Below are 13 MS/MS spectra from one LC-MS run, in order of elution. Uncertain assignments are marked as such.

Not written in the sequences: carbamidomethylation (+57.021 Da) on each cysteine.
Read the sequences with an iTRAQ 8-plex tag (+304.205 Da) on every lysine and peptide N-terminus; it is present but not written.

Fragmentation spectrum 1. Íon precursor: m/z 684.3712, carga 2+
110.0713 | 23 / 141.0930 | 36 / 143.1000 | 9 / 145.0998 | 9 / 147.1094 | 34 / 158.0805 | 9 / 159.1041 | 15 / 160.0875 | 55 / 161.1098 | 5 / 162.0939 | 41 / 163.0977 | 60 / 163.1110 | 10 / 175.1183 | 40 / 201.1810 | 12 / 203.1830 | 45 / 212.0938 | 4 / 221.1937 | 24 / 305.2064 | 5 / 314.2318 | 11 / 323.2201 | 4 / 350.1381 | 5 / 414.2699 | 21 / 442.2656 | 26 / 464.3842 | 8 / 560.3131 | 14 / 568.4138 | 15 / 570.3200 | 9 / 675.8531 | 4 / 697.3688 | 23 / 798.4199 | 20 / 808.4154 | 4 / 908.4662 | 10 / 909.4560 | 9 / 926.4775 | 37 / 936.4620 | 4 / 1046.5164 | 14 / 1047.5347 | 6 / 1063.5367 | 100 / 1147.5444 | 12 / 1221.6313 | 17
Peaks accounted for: 175.1183 = y1 +R, 560.3131 = y5, 697.3688 = y6 +H, 798.4199 = y7 +T, 926.4775 = y8 +Q, 442.2656 = b1 +H, 908.4662 = y8-H2O, 909.4560 = y8-NH3, 414.2699 = a1, 675.8531 = prec-NH3++, 110.0713 = immonium H
What it could be:
1) HQTHGSQLR	secure
Modified residues: only the fixed ones; Calculated monoisotopic mass: 1366.7372 Da; Taxon: Homo sapiens; Measured neutral mass: 1366.728 Da; Order not shown by the fragments: G5-L8

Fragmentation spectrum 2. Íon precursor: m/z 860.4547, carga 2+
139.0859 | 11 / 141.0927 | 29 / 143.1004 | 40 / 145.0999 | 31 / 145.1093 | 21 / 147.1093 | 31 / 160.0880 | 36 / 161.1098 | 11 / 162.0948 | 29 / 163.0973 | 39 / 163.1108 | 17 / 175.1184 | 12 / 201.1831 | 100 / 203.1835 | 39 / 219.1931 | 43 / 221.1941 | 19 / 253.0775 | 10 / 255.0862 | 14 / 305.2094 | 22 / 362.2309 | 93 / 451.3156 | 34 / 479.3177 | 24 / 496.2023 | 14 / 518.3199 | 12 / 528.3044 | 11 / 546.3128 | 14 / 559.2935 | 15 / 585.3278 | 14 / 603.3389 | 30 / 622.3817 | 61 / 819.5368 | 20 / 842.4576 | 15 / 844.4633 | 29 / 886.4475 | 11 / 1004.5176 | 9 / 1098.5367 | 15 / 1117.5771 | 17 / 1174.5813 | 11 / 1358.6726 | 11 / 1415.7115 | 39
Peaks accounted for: 451.3156 = y1 +K, 622.3817 = y3 +GN, 1004.5176 = y7, 1117.5771 = y8 +P[Oxidation], 559.2935 = y8++, 1174.5813 = y9 +G, 1358.6726 = y11 +PS, 362.2309 = b1 +G, 546.3128 = b3 +PS, 603.3389 = b4 +G, 886.4475 = b7 +P[Oxidation]P[Oxidation]G, 1098.5367 = b9 +PD, 528.3044 = b3-H2O, 585.3278 = b4-H2O, 518.3199 = a3, 496.2023 = P[Oxidation]P[Oxidation]GPD internal, 305.2094 = cleaved tag
What it could be:
1) GPSGP[Oxidation]P[Oxidation]GPDGNK	favoured
Measured neutral mass: 1718.895 Da

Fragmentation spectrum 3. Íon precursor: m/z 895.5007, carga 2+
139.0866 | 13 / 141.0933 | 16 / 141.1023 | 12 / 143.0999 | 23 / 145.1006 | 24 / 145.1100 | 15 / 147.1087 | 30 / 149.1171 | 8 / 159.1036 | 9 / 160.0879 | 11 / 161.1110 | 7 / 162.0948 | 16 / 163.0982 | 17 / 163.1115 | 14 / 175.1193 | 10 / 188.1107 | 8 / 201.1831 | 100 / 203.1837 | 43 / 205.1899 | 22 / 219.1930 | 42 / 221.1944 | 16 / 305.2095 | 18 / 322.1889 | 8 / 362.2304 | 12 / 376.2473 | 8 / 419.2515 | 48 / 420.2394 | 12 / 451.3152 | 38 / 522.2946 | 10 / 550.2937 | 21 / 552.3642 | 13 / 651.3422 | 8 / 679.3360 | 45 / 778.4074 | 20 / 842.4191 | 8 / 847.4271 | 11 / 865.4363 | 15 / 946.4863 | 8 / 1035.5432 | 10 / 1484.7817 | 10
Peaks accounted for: 451.3152 = y1 +K, 552.3642 = y2 +T, 419.2515 = b1 +N, 550.2937 = b2 +M, 679.3360 = b3 +E, 778.4074 = b4 +V, 865.4363 = b5 +S, 1035.5432 = b7 +VA, 847.4271 = b5-H2O, 946.4863 = b6-H2O, 522.2946 = a2, 651.3422 = a3, 305.2095 = cleaved tag
What it could be:
1) NMEVSVATTTK as its M+1 isotope	secure
Modified residues: only the fixed ones; Calculated monoisotopic mass: 1787.9913 Da; Taxon: Homo sapiens; Measured neutral mass: 1788.987 Da (M+1 peak); Order not shown by the fragments: V6-A7

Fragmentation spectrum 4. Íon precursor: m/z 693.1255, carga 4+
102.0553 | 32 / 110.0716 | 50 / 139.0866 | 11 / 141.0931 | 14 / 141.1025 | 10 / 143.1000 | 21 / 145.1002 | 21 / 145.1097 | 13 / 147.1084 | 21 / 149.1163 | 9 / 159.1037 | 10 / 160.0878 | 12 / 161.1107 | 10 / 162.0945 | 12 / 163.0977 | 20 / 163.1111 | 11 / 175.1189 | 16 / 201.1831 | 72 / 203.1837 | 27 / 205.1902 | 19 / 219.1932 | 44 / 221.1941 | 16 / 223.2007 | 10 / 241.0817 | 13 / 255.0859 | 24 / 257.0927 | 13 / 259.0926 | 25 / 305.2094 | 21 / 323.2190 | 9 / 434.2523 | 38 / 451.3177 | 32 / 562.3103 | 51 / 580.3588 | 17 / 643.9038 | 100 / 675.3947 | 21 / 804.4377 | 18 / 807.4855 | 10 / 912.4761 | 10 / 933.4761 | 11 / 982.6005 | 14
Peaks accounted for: 451.3177 = y1 +K, 580.3588 = y2 +E, 807.4855 = y4 +NL, 434.2523 = b1 +E, 562.3103 = b2 +Q, 675.3947 = b3 +L, 804.4377 = b4 +E, 933.4761 = b5 +E, 912.4761 = b10++, 102.0553 = immonium E, 110.0716 = immonium H, 305.2094 = cleaved tag
What it could be:
1) EQLEEEEEAKHNLEK as its M+2 isotope	secure
Modified residues: only the fixed ones; Calculated monoisotopic mass: 2766.4804 Da; Taxon: Homo sapiens; Measured neutral mass: 2768.473 Da (M+2 peak); Order not shown by the fragments: E6-K10, N12-L13

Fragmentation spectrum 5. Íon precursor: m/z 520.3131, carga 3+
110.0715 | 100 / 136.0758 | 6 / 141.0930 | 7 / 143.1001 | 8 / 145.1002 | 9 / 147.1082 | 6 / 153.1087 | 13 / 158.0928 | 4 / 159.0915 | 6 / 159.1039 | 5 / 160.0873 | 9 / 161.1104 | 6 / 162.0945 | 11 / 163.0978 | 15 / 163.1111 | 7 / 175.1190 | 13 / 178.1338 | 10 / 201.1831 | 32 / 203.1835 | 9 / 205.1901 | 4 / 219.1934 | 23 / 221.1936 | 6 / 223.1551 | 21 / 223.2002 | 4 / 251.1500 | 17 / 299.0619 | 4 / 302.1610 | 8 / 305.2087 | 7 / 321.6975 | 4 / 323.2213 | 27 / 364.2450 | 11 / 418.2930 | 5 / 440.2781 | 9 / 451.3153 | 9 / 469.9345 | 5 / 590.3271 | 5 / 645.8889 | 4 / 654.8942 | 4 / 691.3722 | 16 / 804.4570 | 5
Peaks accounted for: 175.1190 = y1 +R, 590.3271 = y5, 691.3722 = y6 +T, 804.4570 = y7 +L, 321.6975 = b3++ +HLS, 158.0928 = y1-NH3, 110.0715 = immonium H
What it could be:
1) HLSLLTTLSNR	favoured
Measured neutral mass: 1557.917 Da

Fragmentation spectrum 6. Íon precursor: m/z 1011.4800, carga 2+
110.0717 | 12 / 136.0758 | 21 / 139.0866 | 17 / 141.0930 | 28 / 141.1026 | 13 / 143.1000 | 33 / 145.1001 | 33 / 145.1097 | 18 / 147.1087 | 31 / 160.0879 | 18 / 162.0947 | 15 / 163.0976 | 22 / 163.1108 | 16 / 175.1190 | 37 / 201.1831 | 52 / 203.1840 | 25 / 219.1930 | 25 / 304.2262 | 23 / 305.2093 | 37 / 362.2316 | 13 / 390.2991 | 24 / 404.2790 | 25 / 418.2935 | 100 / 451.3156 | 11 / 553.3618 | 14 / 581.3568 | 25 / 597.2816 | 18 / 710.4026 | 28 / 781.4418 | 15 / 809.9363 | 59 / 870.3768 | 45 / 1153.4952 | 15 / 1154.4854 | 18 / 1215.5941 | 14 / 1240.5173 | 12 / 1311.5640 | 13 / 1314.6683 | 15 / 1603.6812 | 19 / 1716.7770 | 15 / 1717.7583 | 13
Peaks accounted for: 175.1190 = y1 +R, 597.2816 = y4 +YVC, 870.3768 = y7 +SGE, 1153.4952 = y10 +PAD, 1240.5173 = y11 +S, 1311.5640 = y12 +A, 1603.6812 = y14 +YQ[Deamidated], 418.2935 = b1 +L, 581.3568 = b2 +Y, 710.4026 = b3 +Q[Deamidated], 781.4418 = b4 +A, 390.2991 = a1, 553.3618 = a2, 136.0758 = immonium Y
What it could be:
1) LYQ[Deamidated]ASPADSGEYVCR as its M+1 isotope	probable
Modified residues: deamidation on Q3; Calculated monoisotopic mass: 2019.9515 Da; Taxon: Homo sapiens; Measured neutral mass: 2020.945 Da (M+1 peak); Order not shown by the fragments: P6-D8, S9-E11, Y12-C14

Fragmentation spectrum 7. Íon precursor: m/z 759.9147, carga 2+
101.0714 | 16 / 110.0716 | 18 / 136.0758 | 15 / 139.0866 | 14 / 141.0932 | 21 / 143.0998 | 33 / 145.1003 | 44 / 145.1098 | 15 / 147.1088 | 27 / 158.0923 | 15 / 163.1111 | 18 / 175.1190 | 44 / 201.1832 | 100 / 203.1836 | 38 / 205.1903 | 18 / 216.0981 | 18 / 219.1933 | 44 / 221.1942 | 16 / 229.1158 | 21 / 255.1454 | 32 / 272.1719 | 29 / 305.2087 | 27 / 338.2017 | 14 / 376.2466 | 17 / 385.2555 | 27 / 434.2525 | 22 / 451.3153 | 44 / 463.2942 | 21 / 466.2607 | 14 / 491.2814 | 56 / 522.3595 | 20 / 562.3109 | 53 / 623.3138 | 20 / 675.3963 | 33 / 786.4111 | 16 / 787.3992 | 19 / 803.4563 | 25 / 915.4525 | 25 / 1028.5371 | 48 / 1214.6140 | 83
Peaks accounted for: 175.1190 = y1 +R, 272.1719 = y2 +P, 385.2555 = y3 +L, 786.4111 = y7, 915.4525 = y8 +Q[Deamidated], 1028.5371 = y9 +L, 158.0923 = y1-NH3, 255.1454 = y2-NH3, 463.2942 = a1, 101.0714 = immonium Q
What it could be:
1) WLQ[Deamidated]GSQELPR	favoured
2) WLQGSQ[Deamidated]ELPR	outside chance
Localization is not certain.
Measured neutral mass: 1517.815 Da

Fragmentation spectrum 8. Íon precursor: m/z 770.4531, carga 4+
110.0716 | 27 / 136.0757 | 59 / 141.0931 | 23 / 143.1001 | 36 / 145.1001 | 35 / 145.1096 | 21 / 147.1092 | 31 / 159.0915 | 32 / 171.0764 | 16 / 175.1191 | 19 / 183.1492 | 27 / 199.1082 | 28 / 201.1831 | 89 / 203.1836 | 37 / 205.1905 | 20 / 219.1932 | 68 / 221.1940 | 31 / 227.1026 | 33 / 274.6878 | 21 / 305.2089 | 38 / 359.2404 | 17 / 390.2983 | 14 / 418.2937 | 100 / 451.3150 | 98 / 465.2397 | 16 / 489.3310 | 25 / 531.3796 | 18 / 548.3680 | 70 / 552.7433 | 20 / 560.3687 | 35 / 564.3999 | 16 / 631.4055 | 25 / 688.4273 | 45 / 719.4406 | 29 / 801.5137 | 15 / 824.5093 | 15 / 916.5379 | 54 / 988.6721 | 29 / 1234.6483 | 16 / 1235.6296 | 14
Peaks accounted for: 451.3150 = y1 +K, 564.3999 = y2 +L, 988.6721 = y6, 719.4406 = y10++, 824.5093 = y12++ +PL, 418.2937 = b1 +I, 489.3310 = b2 +A, 560.3687 = b3 +A, 631.4055 = b4 +A, 688.4273 = b5 +G, 801.5137 = b6 +L, 916.5379 = b7 +D, 390.2983 = a1, 110.0716 = immonium H, 305.2089 = cleaved tag
What it could be:
1) IAAAGLDVTSPEPLPTNHPLLTLK as its M+2 isotope	secure
Modified residues: only the fixed ones; Calculated monoisotopic mass: 3075.7793 Da; Taxon: Homo sapiens; Measured neutral mass: 3077.783 Da (M+2 peak); Order not shown by the fragments: V8-E12, P13-L14, P15-H18, P19-T22

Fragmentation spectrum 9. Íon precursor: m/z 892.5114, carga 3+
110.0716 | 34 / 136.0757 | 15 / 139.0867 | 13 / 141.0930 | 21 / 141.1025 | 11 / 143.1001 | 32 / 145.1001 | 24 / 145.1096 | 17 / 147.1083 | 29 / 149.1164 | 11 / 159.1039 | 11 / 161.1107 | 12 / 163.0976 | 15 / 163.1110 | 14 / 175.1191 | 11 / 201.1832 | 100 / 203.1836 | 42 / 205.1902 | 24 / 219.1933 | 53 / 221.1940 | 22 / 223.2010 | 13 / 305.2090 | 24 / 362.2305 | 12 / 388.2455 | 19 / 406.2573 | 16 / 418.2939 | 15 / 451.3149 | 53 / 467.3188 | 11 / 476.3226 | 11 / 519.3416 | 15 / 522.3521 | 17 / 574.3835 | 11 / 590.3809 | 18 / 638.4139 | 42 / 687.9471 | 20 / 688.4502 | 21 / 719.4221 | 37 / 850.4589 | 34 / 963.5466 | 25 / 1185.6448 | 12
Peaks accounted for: 451.3149 = y1 +K, 406.2573 = b1 +T, 519.3416 = b2 +L, 590.3809 = b3 +A, 719.4221 = b4 +E, 850.4589 = b5 +M, 963.5466 = b6 +L, 305.2090 = cleaved tag
What it could be:
1) TLAEMLLQEAEEEKK as its M+1 isotope	secure
Modified residues: only the fixed ones; Calculated monoisotopic mass: 2673.5027 Da; Taxon: Homo sapiens; Measured neutral mass: 2674.512 Da (M+1 peak); Order not shown by the fragments: L7-K14

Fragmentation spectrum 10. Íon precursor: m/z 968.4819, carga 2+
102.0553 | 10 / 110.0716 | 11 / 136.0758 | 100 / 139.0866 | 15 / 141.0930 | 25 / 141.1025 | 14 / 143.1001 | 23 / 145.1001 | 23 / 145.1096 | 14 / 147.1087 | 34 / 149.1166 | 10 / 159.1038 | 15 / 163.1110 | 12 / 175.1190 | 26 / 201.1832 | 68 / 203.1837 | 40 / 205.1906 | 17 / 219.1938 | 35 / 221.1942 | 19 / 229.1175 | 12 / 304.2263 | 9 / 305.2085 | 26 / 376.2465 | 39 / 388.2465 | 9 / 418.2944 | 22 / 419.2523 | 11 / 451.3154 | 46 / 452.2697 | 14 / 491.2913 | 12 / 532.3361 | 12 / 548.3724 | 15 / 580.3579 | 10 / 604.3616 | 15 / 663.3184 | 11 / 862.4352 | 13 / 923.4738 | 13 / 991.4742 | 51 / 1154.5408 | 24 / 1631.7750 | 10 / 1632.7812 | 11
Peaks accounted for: -
What it could be: none found
Measured neutral mass: 1934.949 Da

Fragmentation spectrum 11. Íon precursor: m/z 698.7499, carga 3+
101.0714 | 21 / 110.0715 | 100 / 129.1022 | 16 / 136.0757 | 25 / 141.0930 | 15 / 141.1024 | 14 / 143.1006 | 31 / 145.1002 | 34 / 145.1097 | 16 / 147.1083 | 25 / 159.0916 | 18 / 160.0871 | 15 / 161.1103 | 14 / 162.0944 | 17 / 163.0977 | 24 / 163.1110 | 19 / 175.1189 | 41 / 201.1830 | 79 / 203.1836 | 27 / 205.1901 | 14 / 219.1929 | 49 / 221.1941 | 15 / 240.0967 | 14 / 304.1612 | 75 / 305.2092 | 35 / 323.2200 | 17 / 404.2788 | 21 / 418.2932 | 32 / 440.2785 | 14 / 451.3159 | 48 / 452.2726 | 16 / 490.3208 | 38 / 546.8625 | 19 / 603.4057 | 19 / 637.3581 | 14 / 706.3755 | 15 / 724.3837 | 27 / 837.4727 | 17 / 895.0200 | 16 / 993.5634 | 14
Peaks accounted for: 175.1189 = y1 +R, 304.1612 = y2 +E, 418.2932 = b1 +L, 490.3208 = b3++ +KE, 546.8625 = b4++ +I, 603.4057 = b5++ +L, 101.0714 = immonium Q, 305.2092 = cleaved tag
What it could be:
1) LKEILLQVEDER as its M+1 isotope	secure
Modified residues: only the fixed ones; Calculated monoisotopic mass: 2092.2353 Da; Taxon: Homo sapiens; Measured neutral mass: 2093.228 Da (M+1 peak); Order not shown by the fragments: K2-E3, L6-D10

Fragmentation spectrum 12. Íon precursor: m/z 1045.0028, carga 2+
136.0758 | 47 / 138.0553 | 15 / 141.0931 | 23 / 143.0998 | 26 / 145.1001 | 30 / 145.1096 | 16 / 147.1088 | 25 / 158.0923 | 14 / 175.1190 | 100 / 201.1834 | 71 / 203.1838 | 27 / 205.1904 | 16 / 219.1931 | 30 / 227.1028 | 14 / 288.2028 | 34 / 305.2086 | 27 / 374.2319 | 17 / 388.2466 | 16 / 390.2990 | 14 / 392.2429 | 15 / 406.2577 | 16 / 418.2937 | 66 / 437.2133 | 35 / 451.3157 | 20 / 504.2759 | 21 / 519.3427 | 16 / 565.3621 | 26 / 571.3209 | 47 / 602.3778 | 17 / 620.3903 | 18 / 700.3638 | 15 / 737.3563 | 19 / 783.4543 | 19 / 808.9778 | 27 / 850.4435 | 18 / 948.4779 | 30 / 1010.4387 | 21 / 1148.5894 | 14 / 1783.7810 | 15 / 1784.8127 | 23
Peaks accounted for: 175.1190 = y1 +R, 437.2133 = y3 +FD, 1010.4387 = y8, 392.2429 = b1 +S, 737.3563 = b4 +ESE, 850.4435 = b5 +L, 158.0923 = y1-NH3
What it could be:
1) SESELIDELSEDFDR as its M+1 isotope	probable
Modified residues: only the fixed ones; Calculated monoisotopic mass: 2086.9849 Da; Taxon: Homo sapiens; Measured neutral mass: 2087.991 Da (M+1 peak); Order not shown by the fragments: E2-E4, I6-D7, E8-D12, F13-D14

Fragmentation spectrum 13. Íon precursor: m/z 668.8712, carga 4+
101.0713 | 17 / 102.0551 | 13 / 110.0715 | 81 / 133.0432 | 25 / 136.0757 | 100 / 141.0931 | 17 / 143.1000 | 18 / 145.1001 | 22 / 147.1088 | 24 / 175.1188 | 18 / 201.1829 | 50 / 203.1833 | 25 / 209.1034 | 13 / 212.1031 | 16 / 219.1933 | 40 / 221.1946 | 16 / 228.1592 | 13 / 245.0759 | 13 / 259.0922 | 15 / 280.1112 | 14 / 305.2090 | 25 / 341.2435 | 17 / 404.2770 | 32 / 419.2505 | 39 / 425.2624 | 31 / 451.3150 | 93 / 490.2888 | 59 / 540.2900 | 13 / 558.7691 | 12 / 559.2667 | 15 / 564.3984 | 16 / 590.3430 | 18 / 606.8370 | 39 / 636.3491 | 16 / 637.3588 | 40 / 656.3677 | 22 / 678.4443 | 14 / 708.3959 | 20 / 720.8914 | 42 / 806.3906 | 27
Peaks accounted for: 451.3150 = y1 +K, 564.3984 = y2 +I, 678.4443 = y3 +N, 606.8370 = b7++, 656.3677 = b8++ +V, 720.8914 = b9++ +E, 101.0713 = immonium Q, 102.0551 = immonium E, 110.0715 = immonium H, 136.0757 = immonium Y, 305.2090 = cleaved tag
What it could be:
1) WLQLTHEVEVQYYNIK as its M+1 isotope	probable
Modified residues: only the fixed ones; Calculated monoisotopic mass: 2670.4631 Da; Measured neutral mass: 2671.456 Da (M+1 peak); Order not shown by the fragments: W1-E7, V10-Y13

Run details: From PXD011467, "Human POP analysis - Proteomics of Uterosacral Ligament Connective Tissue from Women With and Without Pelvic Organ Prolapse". The sample under study is from Homo sapiens. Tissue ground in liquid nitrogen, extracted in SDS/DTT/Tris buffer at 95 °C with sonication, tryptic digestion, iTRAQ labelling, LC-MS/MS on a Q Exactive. Sample details: material: uterosacral ligament connective tissue. The digest was prepared with trypsin. Spectra from Q Exactive.